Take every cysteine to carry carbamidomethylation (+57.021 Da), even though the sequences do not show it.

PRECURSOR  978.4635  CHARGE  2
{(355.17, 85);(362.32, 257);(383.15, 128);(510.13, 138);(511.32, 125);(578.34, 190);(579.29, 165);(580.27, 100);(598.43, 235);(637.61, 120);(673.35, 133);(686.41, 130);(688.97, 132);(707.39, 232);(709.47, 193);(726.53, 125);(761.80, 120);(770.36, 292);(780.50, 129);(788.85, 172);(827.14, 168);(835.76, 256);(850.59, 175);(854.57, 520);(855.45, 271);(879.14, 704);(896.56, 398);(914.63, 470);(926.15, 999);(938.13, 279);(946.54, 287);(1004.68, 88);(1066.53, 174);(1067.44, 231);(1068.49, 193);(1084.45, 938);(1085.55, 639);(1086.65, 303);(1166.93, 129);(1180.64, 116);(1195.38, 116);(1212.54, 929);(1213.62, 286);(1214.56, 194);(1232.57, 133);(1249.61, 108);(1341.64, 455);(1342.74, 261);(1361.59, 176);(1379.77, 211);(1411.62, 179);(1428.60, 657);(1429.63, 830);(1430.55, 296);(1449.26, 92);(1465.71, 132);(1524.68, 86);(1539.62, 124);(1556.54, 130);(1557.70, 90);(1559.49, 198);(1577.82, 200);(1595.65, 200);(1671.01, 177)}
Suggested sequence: QASLQSEKTEFESESQK [near certain, 99%]
Calculated mass: 1954.9120 Da
Matched intensity: 55%
Backbone bonds with an ion: 13 of 16
Source protein: Melanoma inhibitory activity protein 2 (Mia2, Q91ZV0)
Protein positions: 956-972
Taxon: Mus musculus
Order taken from the database: T9-E10, S15-K17
Labelled peaks:
  362.32 y3 +SQK
  578.34 y5 +SE
  707.39 y6 +E
  854.57 y7 +F
  1084.45 y9 +TE
  1212.54 y10 +K
  1341.64 y11 +E
  1428.60 y12 +S
  1556.54 y13 +Q
  835.76 y14 2+ +L
  879.14 y15 2+ +S
  914.63 y16 2+ +A
  1249.61 b11
  1465.71 b13 +ES
  1066.53 y9-H2O
  1067.44 y9-NH3
  1411.62 y12-NH3
  1539.62 y13-NH3
  383.15 b4-NH3
  510.13 b5-H2O
  598.43 b6-NH3
  726.53 b7-H2O
  1232.57 b11-NH3
  1361.59 b12-NH3
  1577.82 b14-NH3
  1068.49 y9-NH3 iso1
  1085.55 y9 iso1
  1213.62 y10 iso1
  1342.74 y11 iso1
  1557.70 y13 iso1

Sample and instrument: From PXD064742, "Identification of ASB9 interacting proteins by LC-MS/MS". The sample under study is from Mus musculus. The sample: material: testis lysate; treatment: immunoprecipitation with anti-ASB9 antibody; extract: ASB9 immunoprecipitate, in-gel digest. The protease used was trypsin. Measured on LTQ Orbitrap Velos. Fragment tolerance: 0.5 m/z.